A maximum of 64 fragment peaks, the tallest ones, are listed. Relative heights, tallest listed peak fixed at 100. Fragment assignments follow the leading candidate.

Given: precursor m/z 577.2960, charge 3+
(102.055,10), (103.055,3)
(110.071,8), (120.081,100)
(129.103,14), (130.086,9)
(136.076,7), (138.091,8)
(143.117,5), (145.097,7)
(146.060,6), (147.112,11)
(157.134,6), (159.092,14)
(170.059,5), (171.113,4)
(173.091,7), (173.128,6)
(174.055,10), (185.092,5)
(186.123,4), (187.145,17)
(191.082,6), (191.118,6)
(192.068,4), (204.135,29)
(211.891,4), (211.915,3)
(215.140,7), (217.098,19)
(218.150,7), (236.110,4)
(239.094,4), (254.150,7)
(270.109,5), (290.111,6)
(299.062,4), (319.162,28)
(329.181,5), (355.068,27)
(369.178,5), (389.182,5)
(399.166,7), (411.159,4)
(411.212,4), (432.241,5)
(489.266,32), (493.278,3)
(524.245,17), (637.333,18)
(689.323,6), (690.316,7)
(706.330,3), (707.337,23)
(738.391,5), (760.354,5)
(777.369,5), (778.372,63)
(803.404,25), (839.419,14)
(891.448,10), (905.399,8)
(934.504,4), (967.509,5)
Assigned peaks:
778.37  y7
489.27  y5
204.14  y2
319.16  y3
707.34  y6
637.33  b6
187.15  internal LT-CO
524.25  b5
159.09  immonium W
129.10  y1-H2O
839.42  b8
147.11  y1
891.45  y8
102.06  immonium E
130.09  y1-NH3
110.07  immonium H
215.14  internal LT
690.32  y6-NH3
689.32  y6-H2O
290.11  internal AW[Dioxidation]
143.12  internal GL-CO
760.35  y7-H2O
432.24  y4
738.39  b7
389.18  internal W[Dioxidation]GI
411.16  b4
171.11  internal GL
934.50  b9-H2O
186.12  y2-H2O
411.21  b8-H2O++
Candidates, best first:
1) SEHGLLTTIAW[Dioxidation]GIDGK - probable, 90%
Modifications: dioxidation on W11
Molecular formula: C76H120N20O26
Backbone bonds with an ion: 12 of 15
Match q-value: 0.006
Protein match: Glycerol kinase (glpK, P18157)
Residues: 281-296
Protein's organism: Bacillus subtilis

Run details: In terms of species, the sample is from Bacillus subtilis subsp. subtilis str. 168. Sample details: strain: 168. Digest: trypsin. The data come from Q Exactive.